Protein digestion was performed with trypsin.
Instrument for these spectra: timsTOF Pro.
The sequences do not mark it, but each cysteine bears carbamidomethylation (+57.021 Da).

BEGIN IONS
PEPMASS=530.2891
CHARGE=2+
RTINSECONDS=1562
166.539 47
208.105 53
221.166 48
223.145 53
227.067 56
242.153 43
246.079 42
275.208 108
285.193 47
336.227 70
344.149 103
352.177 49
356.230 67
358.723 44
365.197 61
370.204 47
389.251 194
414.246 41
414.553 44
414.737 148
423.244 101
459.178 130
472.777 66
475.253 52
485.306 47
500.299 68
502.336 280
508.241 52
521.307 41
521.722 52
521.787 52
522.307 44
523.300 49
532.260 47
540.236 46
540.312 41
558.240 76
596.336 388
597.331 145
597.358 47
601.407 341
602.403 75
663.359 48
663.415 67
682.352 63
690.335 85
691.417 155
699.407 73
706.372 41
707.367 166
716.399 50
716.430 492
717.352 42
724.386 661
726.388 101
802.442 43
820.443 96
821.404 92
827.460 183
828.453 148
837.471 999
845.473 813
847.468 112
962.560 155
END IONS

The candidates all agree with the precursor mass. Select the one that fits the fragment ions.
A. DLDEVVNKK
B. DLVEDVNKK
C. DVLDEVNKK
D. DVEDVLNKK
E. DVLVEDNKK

D. In terms of matched b and y ions, the counts are 6 for A, 3 for B, 5 for C, 12 for D and 5 for E.

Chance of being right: 0.99
Peak annotations: y2 at 275.208; b3 at 344.149; internal-LNK at 356.230; y6++ at 358.723; y3 at 389.251; y7++ at 423.244; b4 at 459.178; y8++ at 472.777; y4-NH3 at 485.306; y4 at 502.336; b5-H2O at 540.236; b5 at 558.240; y5 at 601.407; y6-NH3 at 699.407; y6 at 716.430; y7-H2O at 827.460; y7-NH3 at 828.453; y7 at 845.473